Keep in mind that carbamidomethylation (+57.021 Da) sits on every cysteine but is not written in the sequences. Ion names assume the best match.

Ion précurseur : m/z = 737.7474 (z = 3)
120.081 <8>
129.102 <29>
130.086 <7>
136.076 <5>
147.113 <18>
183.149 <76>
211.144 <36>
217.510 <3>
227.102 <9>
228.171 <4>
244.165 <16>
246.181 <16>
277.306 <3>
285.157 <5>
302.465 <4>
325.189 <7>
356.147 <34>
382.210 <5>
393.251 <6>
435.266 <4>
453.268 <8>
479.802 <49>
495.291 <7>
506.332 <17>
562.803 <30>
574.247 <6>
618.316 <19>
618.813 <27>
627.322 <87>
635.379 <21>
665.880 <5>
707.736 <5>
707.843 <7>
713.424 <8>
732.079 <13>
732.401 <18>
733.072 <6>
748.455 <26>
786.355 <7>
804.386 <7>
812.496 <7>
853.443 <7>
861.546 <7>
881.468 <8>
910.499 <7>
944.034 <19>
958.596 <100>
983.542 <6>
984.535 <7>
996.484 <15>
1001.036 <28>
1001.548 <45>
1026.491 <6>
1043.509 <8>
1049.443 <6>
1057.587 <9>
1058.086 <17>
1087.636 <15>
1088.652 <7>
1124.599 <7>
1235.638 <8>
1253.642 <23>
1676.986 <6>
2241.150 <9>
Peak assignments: 147.113 y1 +K, 246.181 y2 +V, 393.251 y3 +F, 506.332 y4 +L, 635.379 y5 +E, 748.455 y6 +I, 861.546 y7 +L, 958.596 y8 +P, 479.802 y8^2, 1087.636 y9 +E, 665.880 y11^2 +DK, 944.034 y16^2, 1001.036 y17^2 +N, 1057.587 y18^2 +L, 211.144 b2 +PL, 325.189 b3 +N, 382.210 b4 +G, 495.291 b5 +L, 881.468 b8 +KEE, 996.484 b9 +D, 1124.599 b10 +K, 562.803 b10^2, 1253.642 b11 +E, 627.322 b11^2, 732.401 b13^2 +PL, 853.443 b15^2 +IE, 983.542 b17^2 +LF, 129.102 y1-H2O, 130.086 y1-NH3, 228.171 y2-H2O, 1235.638 b11-H2O, 618.316 b11-H2O^2, 618.813 b11-NH3^2, 183.149 a2, 732.079 precursor-NH3^3, 227.102 internal EP, 285.157 internal LNG, 453.268 internal EPLI, 713.424 internal PLIELF, 120.081 immonium F, 1058.086 y18^2 iso1
Proposed sequence: PLNGLKEEDKEPLIELFVK, high
Modified residues: none
Elemental formula: C102H167N23O31
Calculated mass: 2210.2198 Da
Error: +0.2 ppm
Intensity explained: 79%
Cleavages seen: 16 of 18
Source protein: Chloride intracellular channel protein 4 (CLIC4, Q9Y696)
Taxon: Homo sapiens
Observed mass: 2210.220 Da
Order not shown by the fragments: K6-E8

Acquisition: Taxon: Homo sapiens. How were the ions fragmented? By HCD.